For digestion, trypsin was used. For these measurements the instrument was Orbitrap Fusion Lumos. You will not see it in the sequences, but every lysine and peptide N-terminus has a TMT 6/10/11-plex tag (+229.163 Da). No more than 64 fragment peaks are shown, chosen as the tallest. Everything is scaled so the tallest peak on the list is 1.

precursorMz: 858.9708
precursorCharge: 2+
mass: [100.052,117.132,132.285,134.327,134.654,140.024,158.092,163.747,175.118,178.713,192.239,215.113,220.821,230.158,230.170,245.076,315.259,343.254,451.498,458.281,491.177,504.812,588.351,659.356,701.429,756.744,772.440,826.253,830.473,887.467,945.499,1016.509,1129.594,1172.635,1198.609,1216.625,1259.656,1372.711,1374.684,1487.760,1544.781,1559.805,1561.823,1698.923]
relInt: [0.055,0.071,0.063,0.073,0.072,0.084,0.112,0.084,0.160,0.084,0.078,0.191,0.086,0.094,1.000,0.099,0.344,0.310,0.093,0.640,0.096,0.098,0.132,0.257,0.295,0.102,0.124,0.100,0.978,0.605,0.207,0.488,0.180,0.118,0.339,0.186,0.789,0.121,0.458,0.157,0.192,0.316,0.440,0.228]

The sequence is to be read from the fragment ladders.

The precursor ion (m/z 858.9708, charge 2+) has a neutral mass of 1715.927 Da.

y ladder, starting at 19.018 for water plus a proton, read from the C-terminus:
y1 175.118: +156.100 = R
y ion 588.351: +413.233 = an open gap
y ion 701.429: +113.078 = L/I
y ion 830.473: +129.044 = E
y ion 945.499: +115.026 = D
y ion 1172.635: +227.136 = possibly A + R, or L/I + N, or Q + V
y ion 1259.656: +87.021 = S
y ion 1374.684: +115.028 = D
Beyond the last y ion, up to the whole peptide (MH+): 342.25 = L/I with the terminal +229.16

The b series goes from the N-terminus, and its starting value is a proton (1.007):
b1 343.254: +342.247 = L/I with the terminal +229.16
b2 458.281: +115.027 = D
b4 659.356: +201.075 = possibly N + S
b5 772.440: +113.084 = L/I
b6 887.467: +115.027 = D
b7 1016.509: +129.042 = E
b8 1129.594: +113.085 = L/I
b9 1216.625: +87.031 = S
b ion 1372.711: +156.086 = possibly R, or G + V
Between the last b ion and the whole peptide (MH+ - H2O): 326.21 = an open gap

The complement of y 1172.635 lies 114.05 from b 659.356: N
The complement of y 175.118 lies 170.11 from b 1372.711: possibly A + V, or G + L/I

What the steps support is LDSNLDELS(156.086 Da)(170.11 Da)R; they leave the rest open. Leu and Ile weigh the same, so both are written L.

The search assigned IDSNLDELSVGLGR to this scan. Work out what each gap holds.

156.086 Da is VG, whose residues add up to 156.090.
170.11 Da is LG, whose residues add up to 170.106.
Its calculated mass is 1715.926 Da, and the precursor gives 1715.927.

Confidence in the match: firm
Identified fragments: y1-NH3 at 158.09, y1 at 175.12, y2-NH3 at 215.11, tag ion at 230.17, int(DE) at 245.08, a1 at 315.26, b1 at 343.25, b2 at 458.28, y6 at 588.35, b4 at 659.36, y7 at 701.43, b5 at 772.44, y8 at 830.47, b6 at 887.47, y9 at 945.50, b7 at 1016.51, b8 at 1129.59, y11 at 1172.64, b9-H2O at 1198.61, b9 at 1216.63, y12 at 1259.66, b11 at 1372.71, y13 at 1374.68